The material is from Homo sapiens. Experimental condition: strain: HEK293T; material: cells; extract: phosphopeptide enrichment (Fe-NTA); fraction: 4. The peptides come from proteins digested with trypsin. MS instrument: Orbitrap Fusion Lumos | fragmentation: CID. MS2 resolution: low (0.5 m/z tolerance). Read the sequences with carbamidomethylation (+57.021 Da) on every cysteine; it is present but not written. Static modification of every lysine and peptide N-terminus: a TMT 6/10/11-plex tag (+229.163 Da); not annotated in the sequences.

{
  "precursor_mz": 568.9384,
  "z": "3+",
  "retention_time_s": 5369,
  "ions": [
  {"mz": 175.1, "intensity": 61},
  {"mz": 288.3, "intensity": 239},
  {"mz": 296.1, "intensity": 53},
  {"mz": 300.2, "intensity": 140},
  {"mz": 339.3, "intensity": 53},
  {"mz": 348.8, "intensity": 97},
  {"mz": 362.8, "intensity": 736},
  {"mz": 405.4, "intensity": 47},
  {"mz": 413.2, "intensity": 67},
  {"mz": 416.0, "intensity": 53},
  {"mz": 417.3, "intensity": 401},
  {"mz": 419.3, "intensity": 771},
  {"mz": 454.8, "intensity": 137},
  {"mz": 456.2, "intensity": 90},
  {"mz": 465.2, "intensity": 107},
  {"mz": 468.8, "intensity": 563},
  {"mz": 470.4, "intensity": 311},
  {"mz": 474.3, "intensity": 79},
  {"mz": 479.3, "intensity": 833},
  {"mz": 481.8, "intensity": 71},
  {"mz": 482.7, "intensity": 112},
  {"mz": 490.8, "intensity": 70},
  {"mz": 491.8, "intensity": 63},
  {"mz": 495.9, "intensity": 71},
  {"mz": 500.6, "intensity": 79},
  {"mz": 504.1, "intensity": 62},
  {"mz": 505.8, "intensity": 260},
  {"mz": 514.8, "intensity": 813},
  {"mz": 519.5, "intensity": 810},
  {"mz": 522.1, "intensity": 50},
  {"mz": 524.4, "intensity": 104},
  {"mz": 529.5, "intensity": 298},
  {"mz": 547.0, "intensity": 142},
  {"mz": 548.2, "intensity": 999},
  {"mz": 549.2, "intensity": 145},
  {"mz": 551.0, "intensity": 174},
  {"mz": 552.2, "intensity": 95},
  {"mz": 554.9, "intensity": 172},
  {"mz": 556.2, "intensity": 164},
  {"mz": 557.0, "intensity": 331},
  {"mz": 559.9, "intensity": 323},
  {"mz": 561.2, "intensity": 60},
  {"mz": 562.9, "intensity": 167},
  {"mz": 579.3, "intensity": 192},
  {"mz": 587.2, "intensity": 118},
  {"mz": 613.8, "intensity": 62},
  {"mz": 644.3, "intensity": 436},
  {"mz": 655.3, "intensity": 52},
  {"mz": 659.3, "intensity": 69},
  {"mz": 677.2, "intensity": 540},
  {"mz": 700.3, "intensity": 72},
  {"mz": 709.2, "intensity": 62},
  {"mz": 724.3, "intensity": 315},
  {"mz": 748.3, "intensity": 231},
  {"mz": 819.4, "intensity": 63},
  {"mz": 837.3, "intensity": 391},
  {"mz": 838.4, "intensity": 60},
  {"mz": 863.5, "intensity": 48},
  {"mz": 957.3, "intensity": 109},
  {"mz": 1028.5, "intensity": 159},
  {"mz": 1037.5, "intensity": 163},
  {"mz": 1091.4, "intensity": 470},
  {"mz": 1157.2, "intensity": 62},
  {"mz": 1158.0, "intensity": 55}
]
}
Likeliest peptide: WLDES(-h2o)DAEMELR 0.75; or WLDE(-h2o)SDAEMELR 0.05
Same sequence; the site is what is uncertain.
Source protein: Very-long-chain (3R)-3-hydroxyacyl-CoA dehydratase 3 (HACD3, Q9P035)
Protein positions: 110-121
Observed mass: 1703.793 Da
Fragment ions for the first candidate: y1 175.1; y2 288.3; y3 417.3; y4 548.2; y5 677.2; y5++ 339.3; y6 748.3; y7 863.5; b2 529.5; b3 644.3; b6 957.3; b6++ 479.3; b7 1028.5; b7++ 514.8; b8++ 579.3; b10++ 709.2; y5-H2O 659.3; b6-H2O++ 470.4; b7-H2O++ 505.8; b10-H2O++ 700.3; precursor-H2O+++ 562.9; y4 iso1 549.2